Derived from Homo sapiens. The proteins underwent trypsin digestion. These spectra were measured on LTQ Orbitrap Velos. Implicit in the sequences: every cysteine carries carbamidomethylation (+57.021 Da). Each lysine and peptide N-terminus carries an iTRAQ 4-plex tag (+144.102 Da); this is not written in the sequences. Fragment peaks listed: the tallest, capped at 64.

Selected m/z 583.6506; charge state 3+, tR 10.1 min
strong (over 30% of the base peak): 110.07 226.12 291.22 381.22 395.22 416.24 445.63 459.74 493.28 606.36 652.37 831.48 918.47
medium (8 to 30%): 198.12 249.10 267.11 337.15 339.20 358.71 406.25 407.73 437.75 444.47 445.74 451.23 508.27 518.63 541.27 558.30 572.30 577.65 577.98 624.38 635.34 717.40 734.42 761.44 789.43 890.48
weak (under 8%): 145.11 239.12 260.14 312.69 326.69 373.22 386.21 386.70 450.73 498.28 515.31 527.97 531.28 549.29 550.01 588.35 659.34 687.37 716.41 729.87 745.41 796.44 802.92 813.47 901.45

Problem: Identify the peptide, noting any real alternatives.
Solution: DRVHHEPQLSDK [0.99]

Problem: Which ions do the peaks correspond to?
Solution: 459.74 b6++; 291.22 y1; 831.48 y6; 606.36 y4; 493.28 y3; 652.37 b4; 416.24 b2; 395.22 b5++; 226.12 internal PQ; 918.47 b6; 110.07 H immonium; 789.43 b5; 572.30 b8++; 717.40 y5-NH3; 577.98 precursor-NH3+++; 406.25 y2; 267.11 internal HE; 508.27 b7++; 407.73 y6-NH3++; 890.48 a6; 577.65 precursor-H2O+++; 249.10 internal HE-H2O; 624.38 a4; 734.42 y5; 339.20 internal PQL; 198.12 internal PQ-CO; 358.71 y5-H2O++; 635.34 b4-NH3; 541.27 internal PQLSD; 761.44 a5; 451.23 b6-NH3++; 326.69 b4++; 450.73 b6-H2O++; 549.29 y8++; 729.87 b11++; 239.12 internal HE-CO; 515.31 b3; 716.41 y5-H2O; 260.14 b1; 813.47 y6-H2O; 588.35 y4-H2O; 498.28 b3-NH3; 901.45 b6-NH3; 745.41 y11++; 386.70 b5-NH3++; 386.21 b5-H2O++

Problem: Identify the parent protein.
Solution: Calumenin (CALU, O43852), residues 26 to 37.